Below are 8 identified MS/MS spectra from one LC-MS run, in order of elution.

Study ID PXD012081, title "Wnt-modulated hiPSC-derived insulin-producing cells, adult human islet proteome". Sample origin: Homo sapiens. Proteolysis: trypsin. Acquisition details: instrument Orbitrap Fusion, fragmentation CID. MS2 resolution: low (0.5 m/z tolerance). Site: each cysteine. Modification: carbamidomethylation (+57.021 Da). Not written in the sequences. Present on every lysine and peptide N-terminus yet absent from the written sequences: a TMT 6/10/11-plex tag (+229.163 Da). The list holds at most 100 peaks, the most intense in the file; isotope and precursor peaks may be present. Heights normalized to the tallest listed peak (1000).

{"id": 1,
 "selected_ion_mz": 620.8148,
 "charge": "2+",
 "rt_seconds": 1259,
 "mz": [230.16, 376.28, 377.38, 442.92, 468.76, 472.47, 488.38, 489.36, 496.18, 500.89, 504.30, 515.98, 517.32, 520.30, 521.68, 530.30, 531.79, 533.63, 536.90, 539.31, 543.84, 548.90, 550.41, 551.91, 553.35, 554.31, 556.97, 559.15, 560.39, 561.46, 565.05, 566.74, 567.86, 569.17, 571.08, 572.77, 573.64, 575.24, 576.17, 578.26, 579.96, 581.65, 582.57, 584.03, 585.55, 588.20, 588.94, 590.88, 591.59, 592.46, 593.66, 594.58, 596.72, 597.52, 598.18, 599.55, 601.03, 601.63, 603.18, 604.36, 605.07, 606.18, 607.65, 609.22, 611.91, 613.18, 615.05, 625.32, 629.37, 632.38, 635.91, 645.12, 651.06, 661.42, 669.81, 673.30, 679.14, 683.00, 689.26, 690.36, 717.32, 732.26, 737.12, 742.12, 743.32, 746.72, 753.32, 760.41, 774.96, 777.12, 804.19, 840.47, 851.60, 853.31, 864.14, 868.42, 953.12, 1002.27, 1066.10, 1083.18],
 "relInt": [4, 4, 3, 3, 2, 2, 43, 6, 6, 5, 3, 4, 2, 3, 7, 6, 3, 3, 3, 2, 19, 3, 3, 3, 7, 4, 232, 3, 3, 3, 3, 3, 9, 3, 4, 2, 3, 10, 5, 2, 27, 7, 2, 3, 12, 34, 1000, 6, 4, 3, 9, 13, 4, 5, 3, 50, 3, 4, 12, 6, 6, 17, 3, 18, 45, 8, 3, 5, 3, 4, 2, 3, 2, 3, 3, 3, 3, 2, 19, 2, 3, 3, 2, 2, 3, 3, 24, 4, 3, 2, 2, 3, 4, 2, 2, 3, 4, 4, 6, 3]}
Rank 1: M(ox)M(ox)NDSILR 90%
Monoisotopic mass: 1239.6154 Da
Share of listed intensity explained: 6%
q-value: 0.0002
Neutral mass: 1239.615 Da
Order taken from the database: M1-D4, S5-R8
Assignments:
- p-H2O 2+, 611.91
- y(4), 488.38
- b(4), 753.32
- y(4) isotope, 489.36

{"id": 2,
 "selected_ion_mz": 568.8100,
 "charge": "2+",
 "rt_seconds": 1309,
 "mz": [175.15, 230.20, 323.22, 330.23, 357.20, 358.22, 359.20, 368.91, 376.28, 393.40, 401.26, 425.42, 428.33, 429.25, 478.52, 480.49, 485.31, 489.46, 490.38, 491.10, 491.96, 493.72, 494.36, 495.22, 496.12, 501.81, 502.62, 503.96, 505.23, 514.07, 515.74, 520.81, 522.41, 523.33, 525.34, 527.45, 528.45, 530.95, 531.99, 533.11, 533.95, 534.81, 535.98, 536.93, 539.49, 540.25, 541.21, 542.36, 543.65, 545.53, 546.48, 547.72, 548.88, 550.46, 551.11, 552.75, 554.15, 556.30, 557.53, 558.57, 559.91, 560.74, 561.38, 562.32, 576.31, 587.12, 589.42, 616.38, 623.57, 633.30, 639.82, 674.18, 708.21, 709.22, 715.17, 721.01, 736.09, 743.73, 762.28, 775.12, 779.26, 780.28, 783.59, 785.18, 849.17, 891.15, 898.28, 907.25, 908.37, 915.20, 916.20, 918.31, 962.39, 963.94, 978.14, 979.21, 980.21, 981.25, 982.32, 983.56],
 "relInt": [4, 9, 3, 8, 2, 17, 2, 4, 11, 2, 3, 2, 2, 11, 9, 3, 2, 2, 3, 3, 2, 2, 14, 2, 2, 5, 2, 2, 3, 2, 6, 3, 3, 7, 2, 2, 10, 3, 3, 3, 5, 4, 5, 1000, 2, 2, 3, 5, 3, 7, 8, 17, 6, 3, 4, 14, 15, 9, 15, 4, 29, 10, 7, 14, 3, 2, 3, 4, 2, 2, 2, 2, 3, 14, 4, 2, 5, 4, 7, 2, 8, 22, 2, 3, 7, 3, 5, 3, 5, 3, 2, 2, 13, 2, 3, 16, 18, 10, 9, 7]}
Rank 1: QACM(ox)LIR 90%
Monoisotopic mass: 1135.6045 Da
Share of listed intensity explained: 2%
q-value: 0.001
Neutral mass: 1135.605 Da
Order taken from the database: Q1-R7
Assignments:
- p-H2O 2+, 559.91

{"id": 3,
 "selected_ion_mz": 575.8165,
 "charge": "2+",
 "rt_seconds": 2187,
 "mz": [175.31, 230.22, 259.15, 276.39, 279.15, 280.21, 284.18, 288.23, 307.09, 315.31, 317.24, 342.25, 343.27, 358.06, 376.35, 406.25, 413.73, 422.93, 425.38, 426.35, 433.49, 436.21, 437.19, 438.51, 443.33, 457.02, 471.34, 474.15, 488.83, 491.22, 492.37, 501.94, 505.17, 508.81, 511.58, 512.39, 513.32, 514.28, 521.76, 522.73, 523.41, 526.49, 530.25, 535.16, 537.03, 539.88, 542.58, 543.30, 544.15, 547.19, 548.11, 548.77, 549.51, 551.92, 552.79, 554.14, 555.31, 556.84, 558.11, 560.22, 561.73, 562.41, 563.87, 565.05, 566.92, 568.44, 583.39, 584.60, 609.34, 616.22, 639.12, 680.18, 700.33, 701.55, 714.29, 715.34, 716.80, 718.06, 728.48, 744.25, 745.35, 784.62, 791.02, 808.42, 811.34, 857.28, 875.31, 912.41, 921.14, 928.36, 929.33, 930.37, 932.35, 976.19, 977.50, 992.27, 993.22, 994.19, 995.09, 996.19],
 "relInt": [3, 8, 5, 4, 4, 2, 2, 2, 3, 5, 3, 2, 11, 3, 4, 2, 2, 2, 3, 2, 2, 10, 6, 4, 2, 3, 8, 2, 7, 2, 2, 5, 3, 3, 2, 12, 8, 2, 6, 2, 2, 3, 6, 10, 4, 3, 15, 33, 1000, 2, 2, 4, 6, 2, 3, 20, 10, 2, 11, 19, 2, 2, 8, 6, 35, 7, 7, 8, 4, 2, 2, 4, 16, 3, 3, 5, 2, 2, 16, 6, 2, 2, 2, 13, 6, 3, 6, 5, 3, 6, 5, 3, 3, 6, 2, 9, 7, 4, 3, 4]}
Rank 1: LQAWM(ox)TR 90%
Monoisotopic mass: 1149.6168 Da
Share of listed intensity explained: 2%
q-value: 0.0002
Neutral mass: 1149.618 Da
Order taken from the database: L1-R7
Assignments:
- p-H2O 2+, 566.92

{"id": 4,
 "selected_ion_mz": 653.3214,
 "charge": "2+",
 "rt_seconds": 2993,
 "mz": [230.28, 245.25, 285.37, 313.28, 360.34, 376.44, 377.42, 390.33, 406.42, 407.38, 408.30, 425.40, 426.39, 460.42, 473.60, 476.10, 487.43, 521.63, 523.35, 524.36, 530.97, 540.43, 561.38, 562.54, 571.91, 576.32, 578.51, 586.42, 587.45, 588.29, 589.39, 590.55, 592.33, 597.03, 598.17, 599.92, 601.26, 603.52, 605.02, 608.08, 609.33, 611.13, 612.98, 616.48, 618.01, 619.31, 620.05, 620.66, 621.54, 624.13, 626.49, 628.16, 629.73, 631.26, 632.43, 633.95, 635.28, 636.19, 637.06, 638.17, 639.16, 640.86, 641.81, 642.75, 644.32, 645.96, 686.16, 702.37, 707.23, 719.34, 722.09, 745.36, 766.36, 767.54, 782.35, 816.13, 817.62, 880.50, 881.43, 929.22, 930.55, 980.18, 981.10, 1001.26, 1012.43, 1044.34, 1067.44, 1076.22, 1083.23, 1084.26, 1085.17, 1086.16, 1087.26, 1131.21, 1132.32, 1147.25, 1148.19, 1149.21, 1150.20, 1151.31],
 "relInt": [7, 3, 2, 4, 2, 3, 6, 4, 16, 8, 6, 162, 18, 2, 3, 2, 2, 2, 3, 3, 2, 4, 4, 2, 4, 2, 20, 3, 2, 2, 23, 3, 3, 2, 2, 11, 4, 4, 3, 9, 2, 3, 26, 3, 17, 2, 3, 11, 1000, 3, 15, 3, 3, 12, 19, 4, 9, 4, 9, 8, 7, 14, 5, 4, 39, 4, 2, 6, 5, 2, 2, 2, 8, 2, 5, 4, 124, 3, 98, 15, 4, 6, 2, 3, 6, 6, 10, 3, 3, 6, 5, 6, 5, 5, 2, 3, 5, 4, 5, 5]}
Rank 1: M(ox)FEIDYSR 90%
Monoisotopic mass: 1304.6274 Da
Share of listed intensity explained: 16%
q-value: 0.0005
Neutral mass: 1304.628 Da
Order taken from the database: M1-D5, Y6-R8
Assignments:
- y(3), 425.40
- b(5), 881.43
- p-H2O 2+, 644.32
- y(3) isotope, 426.39

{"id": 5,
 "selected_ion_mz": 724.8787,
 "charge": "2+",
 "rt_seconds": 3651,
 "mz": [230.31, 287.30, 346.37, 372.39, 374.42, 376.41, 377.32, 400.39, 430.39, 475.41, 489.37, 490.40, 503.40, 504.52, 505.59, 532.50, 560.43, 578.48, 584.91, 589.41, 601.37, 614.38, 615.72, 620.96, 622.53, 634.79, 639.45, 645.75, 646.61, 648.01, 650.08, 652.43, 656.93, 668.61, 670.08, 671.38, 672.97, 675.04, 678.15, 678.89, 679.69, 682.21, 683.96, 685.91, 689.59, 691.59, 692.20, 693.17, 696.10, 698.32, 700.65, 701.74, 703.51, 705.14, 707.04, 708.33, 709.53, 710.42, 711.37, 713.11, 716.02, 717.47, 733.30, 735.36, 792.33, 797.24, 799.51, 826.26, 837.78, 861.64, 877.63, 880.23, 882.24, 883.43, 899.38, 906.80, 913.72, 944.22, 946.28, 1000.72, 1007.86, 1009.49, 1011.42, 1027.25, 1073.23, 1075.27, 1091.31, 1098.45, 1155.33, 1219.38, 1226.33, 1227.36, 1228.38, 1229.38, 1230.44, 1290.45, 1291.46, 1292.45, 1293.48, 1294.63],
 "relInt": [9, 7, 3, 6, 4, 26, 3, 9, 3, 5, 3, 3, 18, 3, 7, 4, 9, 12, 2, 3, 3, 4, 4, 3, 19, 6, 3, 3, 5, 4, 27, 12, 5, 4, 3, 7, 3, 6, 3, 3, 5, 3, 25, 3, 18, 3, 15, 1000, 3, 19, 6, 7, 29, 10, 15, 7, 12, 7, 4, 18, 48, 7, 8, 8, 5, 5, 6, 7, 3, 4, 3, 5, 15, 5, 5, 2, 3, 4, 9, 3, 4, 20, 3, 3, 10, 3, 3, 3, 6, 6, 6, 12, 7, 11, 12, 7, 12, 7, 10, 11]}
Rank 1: GSEFM(ox)FEK 90%
Monoisotopic mass: 1447.7423 Da
Share of listed intensity explained: 6%
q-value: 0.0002
Neutral mass: 1447.743 Da
Order taken from the database: G1-F4, M5-E7
Assignments:
- p-H2O 2+, 716.02
- b(4), 650.08
- y(1), 376.41
- y(1) isotope, 377.32

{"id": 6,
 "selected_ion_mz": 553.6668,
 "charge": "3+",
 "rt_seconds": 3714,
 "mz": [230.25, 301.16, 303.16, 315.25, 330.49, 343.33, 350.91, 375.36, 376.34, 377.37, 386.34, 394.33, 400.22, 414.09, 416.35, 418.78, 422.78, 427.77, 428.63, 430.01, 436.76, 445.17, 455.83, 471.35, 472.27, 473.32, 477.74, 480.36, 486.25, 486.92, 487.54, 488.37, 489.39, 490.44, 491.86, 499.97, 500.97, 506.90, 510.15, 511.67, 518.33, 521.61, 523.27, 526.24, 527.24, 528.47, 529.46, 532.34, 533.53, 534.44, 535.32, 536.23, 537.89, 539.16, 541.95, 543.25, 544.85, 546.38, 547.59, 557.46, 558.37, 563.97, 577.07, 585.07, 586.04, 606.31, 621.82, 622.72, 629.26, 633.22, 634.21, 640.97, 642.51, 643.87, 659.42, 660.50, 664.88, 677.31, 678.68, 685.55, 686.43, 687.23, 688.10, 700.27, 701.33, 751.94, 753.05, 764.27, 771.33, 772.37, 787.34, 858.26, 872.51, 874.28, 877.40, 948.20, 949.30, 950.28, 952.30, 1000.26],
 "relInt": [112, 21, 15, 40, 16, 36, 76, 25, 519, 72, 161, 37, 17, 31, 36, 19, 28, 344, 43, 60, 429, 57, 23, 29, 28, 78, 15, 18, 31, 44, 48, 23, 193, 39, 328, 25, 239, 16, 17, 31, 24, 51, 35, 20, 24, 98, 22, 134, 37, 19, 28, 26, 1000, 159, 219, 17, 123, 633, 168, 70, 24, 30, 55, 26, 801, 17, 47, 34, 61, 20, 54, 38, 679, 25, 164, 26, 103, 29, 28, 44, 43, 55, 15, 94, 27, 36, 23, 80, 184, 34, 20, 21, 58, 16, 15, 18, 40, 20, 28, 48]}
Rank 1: AQEAAATQLGLK 99%
Monoisotopic mass: 1657.9769 Da
Share of listed intensity explained: 55%
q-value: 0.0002
Neutral mass: 1657.979 Da
Order taken from the database: Q2-A4
Assignments:
- b(10) 2+, 586.04
- b(11) 2+, 642.51
- y(3), 546.38
- y(1), 376.34
- b(7) 2+, 436.76
- b(7)-H2O 2+, 427.77
- b(8)-H2O 2+, 491.86
- b(8) 2+, 500.97
- y(2), 489.39
- b(6), 771.33
- y(4), 659.42
- b(6) 2+, 386.34
- y(3)-H2O, 528.47
- b(5), 700.27
- y(1) isotope, 377.37
- b(4), 629.26
- b(7), 872.51
- y(2) isotope, 490.44
- b(6) isotope, 772.37
- b(5) isotope, 701.33
- y(4) isotope, 660.50
- y(3)-H2O isotope, 529.46
- b(1), 301.16

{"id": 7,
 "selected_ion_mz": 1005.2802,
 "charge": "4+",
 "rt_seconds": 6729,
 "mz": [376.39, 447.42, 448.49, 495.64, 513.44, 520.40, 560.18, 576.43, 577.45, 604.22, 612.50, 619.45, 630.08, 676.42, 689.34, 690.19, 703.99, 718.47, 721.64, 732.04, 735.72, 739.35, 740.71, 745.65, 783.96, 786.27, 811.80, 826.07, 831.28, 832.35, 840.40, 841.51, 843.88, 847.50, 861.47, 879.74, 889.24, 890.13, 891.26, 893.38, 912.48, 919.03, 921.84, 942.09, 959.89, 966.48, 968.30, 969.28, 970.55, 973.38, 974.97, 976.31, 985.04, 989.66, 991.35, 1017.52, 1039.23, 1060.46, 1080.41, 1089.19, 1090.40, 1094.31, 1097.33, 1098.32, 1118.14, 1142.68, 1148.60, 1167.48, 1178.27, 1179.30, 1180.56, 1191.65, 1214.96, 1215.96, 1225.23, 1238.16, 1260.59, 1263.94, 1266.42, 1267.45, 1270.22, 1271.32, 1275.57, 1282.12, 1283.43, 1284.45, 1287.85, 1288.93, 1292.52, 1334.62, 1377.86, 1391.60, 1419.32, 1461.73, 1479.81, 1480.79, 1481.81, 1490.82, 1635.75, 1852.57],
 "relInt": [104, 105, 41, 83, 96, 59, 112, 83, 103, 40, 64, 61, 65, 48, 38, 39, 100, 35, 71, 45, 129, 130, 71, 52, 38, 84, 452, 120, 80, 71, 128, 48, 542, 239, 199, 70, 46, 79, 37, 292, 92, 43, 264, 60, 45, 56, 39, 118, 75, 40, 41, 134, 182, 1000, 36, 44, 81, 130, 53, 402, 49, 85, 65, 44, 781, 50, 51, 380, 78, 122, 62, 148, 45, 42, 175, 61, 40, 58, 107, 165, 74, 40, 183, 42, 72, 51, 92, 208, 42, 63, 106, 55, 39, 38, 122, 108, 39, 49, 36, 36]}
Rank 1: CKLEEM(ox)GFTDVGPENKPVSVQETYEAK 99%
Monoisotopic mass: 4017.0886 Da
Share of listed intensity explained: 44%
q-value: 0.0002
Neutral mass: 4017.092 Da
Order taken from the database: C1-E4, M6-F8, V11-G12, P13-E14, N15-K16, P17-Q21
Assignments:
- b(4), 989.66
- b(10) 2+, 843.88
- y(15) 2+, 1089.19
- y(17) 2+, 1167.48
- b(11) 2+ or y(20)-H2O 3+, 893.38
- b(12) 2+, 921.84
- y(19) 2+, 1275.57
- b(25) 3+, 1191.65
- y(13) 2+, 976.31
- b(22) 3+, 1060.46
- y(4), 739.35
- b(8) 2+, 735.72
- y(5), 840.40
- y(11), 1479.81
- y(6), 969.28
- b(5) 2+, 560.18
- y(11) isotope, 1480.79
- y(2), 447.42
- y(1), 376.39
- b(9) 2+, 786.27
- y(3), 576.43
- b(4) 2+, 495.64
- b(16) 2+, 1270.22
- y(5) isotope, 841.51
- y(2) isotope, 448.49

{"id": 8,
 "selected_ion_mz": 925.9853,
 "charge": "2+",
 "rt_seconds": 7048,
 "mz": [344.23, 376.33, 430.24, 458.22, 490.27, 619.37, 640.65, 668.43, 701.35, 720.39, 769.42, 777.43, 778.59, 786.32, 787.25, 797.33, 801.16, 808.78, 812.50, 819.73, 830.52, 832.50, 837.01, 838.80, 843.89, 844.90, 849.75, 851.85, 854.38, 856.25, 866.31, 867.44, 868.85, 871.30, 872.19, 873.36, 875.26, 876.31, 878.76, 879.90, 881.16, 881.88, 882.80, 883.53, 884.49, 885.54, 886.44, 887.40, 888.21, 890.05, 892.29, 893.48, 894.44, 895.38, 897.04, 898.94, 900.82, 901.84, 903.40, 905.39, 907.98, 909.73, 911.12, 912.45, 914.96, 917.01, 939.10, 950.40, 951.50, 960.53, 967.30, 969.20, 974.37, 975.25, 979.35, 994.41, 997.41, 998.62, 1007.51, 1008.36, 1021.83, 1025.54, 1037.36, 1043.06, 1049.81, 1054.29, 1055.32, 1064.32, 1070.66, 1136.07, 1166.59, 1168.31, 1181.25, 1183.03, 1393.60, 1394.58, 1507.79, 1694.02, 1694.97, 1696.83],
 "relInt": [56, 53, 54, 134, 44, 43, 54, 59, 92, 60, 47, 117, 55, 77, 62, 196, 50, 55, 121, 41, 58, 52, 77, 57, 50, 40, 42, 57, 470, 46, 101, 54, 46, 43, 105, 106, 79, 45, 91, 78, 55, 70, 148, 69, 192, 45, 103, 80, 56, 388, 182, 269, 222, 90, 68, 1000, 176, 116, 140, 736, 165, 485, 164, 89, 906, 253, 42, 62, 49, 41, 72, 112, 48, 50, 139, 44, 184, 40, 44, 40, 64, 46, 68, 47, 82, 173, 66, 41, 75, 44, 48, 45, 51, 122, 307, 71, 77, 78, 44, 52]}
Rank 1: NNPIESIPSYAFNR 99%
Monoisotopic mass: 1849.9526 Da
Share of listed intensity explained: 24%
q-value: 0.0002
Neutral mass: 1849.956 Da
Order taken from the database: P3-I4, P8-R14
Assignments:
- y(7), 854.38
- y(12), 1393.60
- p-H2O 2+, 917.01
- b(5), 797.33
- b(6), 884.49
- b(7), 997.41
- y(9), 1054.29
- b(7)-H2O, 979.35
- b(2), 458.22
- b(6)-H2O, 866.31
- y(13), 1507.79
- y(8), 967.30
- y(12) isotope, 1394.58
- y(9)-NH3, 1037.36
- y(9) isotope, 1055.32
- y(8)-NH3, 950.40
- b(4), 668.43
- b(1), 344.23
- a(2), 430.24
- a(5), 769.42
- b(6) isotope, 885.54